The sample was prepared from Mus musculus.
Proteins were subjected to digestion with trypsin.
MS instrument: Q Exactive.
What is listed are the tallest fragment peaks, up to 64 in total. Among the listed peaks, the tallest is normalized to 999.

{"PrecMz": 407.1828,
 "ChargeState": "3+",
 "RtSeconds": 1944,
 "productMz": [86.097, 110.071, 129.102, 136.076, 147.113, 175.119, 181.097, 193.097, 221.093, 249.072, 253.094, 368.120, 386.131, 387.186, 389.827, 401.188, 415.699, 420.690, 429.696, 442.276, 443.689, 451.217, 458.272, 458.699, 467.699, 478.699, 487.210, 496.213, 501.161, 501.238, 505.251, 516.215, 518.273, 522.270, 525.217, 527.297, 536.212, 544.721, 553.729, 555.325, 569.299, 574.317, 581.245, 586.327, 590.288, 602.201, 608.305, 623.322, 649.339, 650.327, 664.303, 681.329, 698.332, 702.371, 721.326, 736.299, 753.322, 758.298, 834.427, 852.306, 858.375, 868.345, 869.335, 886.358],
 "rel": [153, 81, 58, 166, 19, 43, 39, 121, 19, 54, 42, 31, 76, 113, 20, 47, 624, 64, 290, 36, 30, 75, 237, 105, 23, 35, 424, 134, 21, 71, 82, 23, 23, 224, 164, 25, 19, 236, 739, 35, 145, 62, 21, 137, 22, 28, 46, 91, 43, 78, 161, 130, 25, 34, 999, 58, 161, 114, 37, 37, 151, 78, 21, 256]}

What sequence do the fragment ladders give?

The precursor, m/z 407.1828 with charge state 3+, has neutral mass 1218.527 Da.

y ladder from the C-terminus, baseline water + proton = 19.018:
y2 249.072: +230.054 = maybe D + D
y3 386.131: +137.059 = H
y4 501.161: +115.030 = D
y5 602.201: +101.040 = T
y6 758.298: +156.097 = R
y7 886.358: +128.060 = Q
The whole peptide (MH+) lies 333.18 above the last y ion, matching a gap that this step does not resolve

These singly charged ions give only part of the sequence: [333.18]QRTDH[230.054].

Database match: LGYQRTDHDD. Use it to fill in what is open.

- LGY: calculated 333.169, observed 333.18
- DD: calculated 230.054, observed 230.054
Its calculated mass is 1218.527 Da, and the precursor gives 1218.527.

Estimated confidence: near certain
Peaks accounted for: [(86.10, "imm(L/I)"), (110.07, "imm(H)"), (136.08, "imm(Y)"), (249.07, "y2"), (368.12, "y3-H2O"), (386.13, "y3"), (443.69, "y7^2"), (501.16, "y4"), (501.24, "internal QRTD"), (505.25, "internal GYQR"), (516.22, "y8-H2O^2"), (525.22, "y8^2"), (544.72, "y9-H2O^2"), (553.73, "y9^2"), (602.20, "y5"), (702.37, "b6-NH3"), (758.30, "y6"), (868.35, "y7-H2O"), (869.34, "y7-NH3"), (886.36, "y7")]